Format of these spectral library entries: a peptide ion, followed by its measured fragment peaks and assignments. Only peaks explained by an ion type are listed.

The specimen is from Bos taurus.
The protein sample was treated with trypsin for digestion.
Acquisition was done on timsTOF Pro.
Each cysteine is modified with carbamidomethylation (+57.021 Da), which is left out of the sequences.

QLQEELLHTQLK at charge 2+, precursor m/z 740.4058
<pre>
MZ=214.153; int=12; assignment=a2
MZ=260.196; int=9; assignment=y2
MZ=370.208; int=9; assignment=b3
MZ=388.250; int=15; assignment=y3
MZ=471.287; int=14; assignment=y4-H2O
MZ=481.233; int=11; assignment=b4-H2O
MZ=489.298; int=35; assignment=y4
MZ=602.304; int=8; assignment=b10-NH3^2
MZ=611.261; int=31; assignment=b5-NH3
MZ=611.324; int=53; assignment=y10-NH3^2
MZ=626.356; int=73; assignment=y5
MZ=628.285; int=9; assignment=b5
MZ=724.351; int=28; assignment=b6-NH3
MZ=836.449; int=10; assignment=b7-H2O
MZ=852.521; int=15; assignment=y7
MZ=981.561; int=42; assignment=y8
MZ=1110.605; int=47; assignment=y9
MZ=1238.661; int=12; assignment=y10
MZ=1479.800; int=100; assignment=precursor
</pre>
Confidence: almost certain, 99%